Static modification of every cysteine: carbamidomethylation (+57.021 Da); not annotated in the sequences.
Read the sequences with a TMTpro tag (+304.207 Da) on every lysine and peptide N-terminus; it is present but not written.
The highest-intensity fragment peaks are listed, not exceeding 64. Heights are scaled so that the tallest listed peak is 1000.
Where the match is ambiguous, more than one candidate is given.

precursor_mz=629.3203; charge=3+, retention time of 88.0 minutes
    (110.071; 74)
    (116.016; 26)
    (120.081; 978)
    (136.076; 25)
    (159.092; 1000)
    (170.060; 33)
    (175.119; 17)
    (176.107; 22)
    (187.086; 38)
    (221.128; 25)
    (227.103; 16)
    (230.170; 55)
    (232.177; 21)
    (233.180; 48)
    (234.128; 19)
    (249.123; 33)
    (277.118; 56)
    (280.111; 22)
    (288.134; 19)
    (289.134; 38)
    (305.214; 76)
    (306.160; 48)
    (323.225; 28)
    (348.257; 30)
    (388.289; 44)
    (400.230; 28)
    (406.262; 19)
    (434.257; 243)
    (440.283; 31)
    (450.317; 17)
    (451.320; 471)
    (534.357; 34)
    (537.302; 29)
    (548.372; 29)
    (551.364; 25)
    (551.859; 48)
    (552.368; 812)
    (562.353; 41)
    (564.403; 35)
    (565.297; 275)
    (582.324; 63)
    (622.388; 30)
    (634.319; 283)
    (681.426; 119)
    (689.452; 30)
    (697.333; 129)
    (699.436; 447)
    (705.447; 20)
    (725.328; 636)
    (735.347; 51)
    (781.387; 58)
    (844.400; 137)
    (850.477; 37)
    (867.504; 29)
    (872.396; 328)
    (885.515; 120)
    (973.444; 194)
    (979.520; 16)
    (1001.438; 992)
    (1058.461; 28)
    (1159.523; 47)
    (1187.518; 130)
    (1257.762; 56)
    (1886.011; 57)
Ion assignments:
mz,ion
120.081,imm(F)
159.092,imm(W)
221.128,internal-FT-28
249.123,internal-FT
277.118,internal-FE
305.214,intact tag
406.262,a1
434.257,b1
451.320,y1
534.357,y2-18
537.302,a2
552.368,y2
565.297,b2
681.426,y3-18
697.333,a3
699.436,y3
725.328,b3
844.400,a4
867.504,y4-18
872.396,b4
885.515,y4
973.444,a5
1001.438,b5
1159.523,a6
1187.518,b6
Putative peptide: EMCFEWFTK - 0.99
Elemental formula: C75[13C]14H130N14[15N]4O22S2
Theoretical neutral mass: 1884.9400 Da
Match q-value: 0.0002
From protein: ubiquitinyl hydrolase 1 (Usp24, A0A8I6A2B7)

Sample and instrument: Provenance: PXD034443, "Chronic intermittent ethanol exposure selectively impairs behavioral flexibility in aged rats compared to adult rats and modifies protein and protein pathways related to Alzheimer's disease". Sample organism: Rattus norvegicus. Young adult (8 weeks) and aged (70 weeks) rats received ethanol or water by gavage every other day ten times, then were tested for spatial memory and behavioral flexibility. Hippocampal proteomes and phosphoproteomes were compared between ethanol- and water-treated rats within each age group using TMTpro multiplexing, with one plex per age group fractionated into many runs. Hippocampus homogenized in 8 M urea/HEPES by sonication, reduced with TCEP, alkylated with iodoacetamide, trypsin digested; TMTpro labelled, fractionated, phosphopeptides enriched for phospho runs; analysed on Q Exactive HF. Conditions of this sample: material: hippocampus; time: aged (70 weeks old at start); tmt mix: ethanol gavage and water gavage rats; fraction: 10. Proteolytic enzyme: trypsin. The peptides were measured on Q Exactive HF.